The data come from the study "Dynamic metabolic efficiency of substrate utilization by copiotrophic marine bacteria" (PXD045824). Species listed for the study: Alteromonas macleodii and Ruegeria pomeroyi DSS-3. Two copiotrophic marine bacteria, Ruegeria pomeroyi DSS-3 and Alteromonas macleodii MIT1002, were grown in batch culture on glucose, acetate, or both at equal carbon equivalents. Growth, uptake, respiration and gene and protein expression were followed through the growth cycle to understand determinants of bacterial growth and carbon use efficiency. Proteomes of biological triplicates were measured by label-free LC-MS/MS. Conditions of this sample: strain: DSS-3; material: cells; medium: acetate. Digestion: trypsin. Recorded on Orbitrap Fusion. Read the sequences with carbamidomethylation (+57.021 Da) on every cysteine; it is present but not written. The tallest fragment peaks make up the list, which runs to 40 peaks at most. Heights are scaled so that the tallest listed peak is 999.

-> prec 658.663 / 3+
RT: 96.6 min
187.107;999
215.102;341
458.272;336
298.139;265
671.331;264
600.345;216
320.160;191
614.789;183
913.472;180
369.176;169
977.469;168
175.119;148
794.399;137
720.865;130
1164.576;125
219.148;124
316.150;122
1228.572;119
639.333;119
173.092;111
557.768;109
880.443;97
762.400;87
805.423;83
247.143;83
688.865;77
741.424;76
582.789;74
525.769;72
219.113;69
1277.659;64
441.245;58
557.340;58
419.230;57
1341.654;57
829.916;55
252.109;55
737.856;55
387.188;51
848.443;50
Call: DVTAFVLGGHGDTM[Oxidation]VPSVR
Confidence: 0.99
Elemental formula: C85H136N24O28S
Monoisotopic mass: 1972.9677 Da
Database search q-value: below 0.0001
Source protein: Malate dehydrogenase (mdh, Q5LXE1)
Observed mass: 1972.967 Da
Annotation:
175.12 → y1
458.27 → y4
557.34 → y5
805.42 → y7
977.47 → y9
557.77 → y10++
1228.57 → y12
614.79 → y12++
1341.65 → y13
671.33 → y13++
720.87 → y14++
794.40 → y15++
829.92 → y16++
880.44 → y17++
215.10 → b2
316.15 → b3
387.19 → b4
441.25 → y4-NH3
741.42 → y7-CH4SO
913.47 → y9-CH4SO
525.77 → y10-CH4SO++
1164.58 → y12-CH4SO
582.79 → y12-CH4SO++
1277.66 → y13-CH4SO
639.33 → y13-CH4SO++
688.87 → y14-CH4SO++
762.40 → y15-CH4SO++
848.44 → y17-CH4SO++
298.14 → b3-H2O
369.18 → b4-H2O
187.11 → a2
173.09 → int TA
219.11 → int AF
219.15 → int FV-CO
247.14 → int FV
252.11 → int GGH
320.16 → int TAF
419.23 → int VTAF